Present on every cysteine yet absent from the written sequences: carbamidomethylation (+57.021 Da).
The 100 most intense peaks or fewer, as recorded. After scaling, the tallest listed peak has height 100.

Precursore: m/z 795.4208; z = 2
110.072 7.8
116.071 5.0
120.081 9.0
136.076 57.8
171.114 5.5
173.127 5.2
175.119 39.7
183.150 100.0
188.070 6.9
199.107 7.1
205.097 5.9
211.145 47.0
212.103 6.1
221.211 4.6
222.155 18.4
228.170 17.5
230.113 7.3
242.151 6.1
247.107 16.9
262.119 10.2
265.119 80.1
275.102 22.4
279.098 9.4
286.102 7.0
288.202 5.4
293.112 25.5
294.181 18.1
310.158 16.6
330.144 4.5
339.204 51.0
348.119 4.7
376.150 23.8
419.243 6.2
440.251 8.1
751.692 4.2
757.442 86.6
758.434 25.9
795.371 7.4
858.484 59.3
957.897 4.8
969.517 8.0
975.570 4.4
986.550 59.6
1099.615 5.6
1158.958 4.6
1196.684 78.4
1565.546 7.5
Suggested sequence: EYTPLQTPQLMLR (confident)
Molecular formula: C71H116N18O21S | Mass error: -0.8 ppm | Matched intensity: 77% | Bonds covered: 8 of 12 | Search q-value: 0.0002 | Protein's organism: Sordaria macrospora | Neutral mass: 1588.827 Da | Residues whose order the peaks leave open: E1-Y2, P4-L5, P8-L10
Identified fragments:
m/z 136.08: immonium Y
m/z 171.11: TP-CO internal
m/z 175.12: y1
m/z 183.15: PL-CO internal
m/z 199.11: TP internal
m/z 211.15: PL internal
m/z 212.10: QT-H2O internal
m/z 230.11: QT internal
m/z 242.15: LQ internal
m/z 265.12: a2
m/z 275.10: b2-H2O
m/z 288.20: y2
m/z 293.11: b2
m/z 339.20: PLQ internal
m/z 376.15: b3-H2O
m/z 419.24: y3
m/z 440.25: TPLQ internal
m/z 757.44: y6
m/z 858.48: y7
m/z 969.52: y8-NH3
m/z 986.55: y8
m/z 1196.68: y10

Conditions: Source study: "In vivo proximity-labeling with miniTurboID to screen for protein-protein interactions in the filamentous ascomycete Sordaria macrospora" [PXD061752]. Organism(s): Sordaria macrospora. Sample details: material: mycelium, biotin affinity-enriched proteins; medium: Biomalt maize medium. The proteins had been digested by trypsin. What were the spectra measured on? Q Exactive HF. Fragments with a clear isotope pattern were recalculated as singly charged ions.